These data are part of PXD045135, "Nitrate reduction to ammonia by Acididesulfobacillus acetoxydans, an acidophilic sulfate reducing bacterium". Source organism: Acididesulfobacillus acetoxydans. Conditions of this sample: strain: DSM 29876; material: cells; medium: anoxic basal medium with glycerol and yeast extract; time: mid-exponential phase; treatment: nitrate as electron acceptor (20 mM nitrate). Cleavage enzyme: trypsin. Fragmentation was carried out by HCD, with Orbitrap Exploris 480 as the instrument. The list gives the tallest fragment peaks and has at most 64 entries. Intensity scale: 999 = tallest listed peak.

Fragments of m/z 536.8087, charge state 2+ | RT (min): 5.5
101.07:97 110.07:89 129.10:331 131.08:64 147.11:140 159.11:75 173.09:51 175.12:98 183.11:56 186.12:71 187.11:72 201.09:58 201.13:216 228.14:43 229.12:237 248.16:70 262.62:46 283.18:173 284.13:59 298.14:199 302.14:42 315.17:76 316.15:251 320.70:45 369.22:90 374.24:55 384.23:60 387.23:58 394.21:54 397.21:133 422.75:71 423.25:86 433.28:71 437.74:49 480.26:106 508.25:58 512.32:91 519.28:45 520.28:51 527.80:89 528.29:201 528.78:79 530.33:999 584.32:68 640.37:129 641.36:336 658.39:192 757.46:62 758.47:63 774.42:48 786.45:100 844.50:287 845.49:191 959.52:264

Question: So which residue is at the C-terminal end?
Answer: That is lysine (K).

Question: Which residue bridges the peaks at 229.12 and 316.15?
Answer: With a residue mass of 87.03, serine (S) matches the gap of 87.03.

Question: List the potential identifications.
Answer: LDSVQPGKTK
P(correct): 99%

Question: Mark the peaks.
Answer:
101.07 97 imm(Q)
110.07 89 unassigned
129.10 331 y(1)-H2O
131.08 64 unassigned
147.11 140 y(1)
159.11 75 int SV-CO
173.09 51 unassigned
175.12 98 unassigned
183.11 56 unassigned
186.12 71 int GK
187.11 72 int SV
201.09 58 unassigned
201.13 216 a(2)
228.14 43 unassigned
229.12 237 b(2)
248.16 70 y(2)
262.62 46 unassigned
283.18 173 int PGK
284.13 59 unassigned
298.14 199 b(3)-H2O
302.14 42 unassigned
315.17 76 int SVQ
316.15 251 b(3)
320.70 45 y(6)-H2O 2+
369.22 90 unassigned
374.24 55 unassigned
384.23 60 int PGKT
387.23 58 unassigned
394.21 54 unassigned
397.21 133 b(4)-H2O
422.75 71 y(8) 2+
423.25 86 unassigned
433.28 71 y(4)
437.74 49 unassigned
480.26 106 y(9) 2+
508.25 58 unassigned
512.32 91 y(5)-H2O
519.28 45 unassigned
520.28 51 unassigned
527.80 89 p-H2O 2+
528.29 201 p-NH3 2+
528.78 79 unassigned
530.33 999 y(5)
584.32 68 unassigned
640.37 129 y(6)-H2O
641.36 336 y(6)-NH3
658.39 192 y(6)
757.46 62 y(7)
758.47 63 unassigned
774.42 48 unassigned
786.45 100 unassigned
844.50 287 y(8)
845.49 191 unassigned
959.52 264 y(9)

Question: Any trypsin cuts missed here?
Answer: 1 (after K8).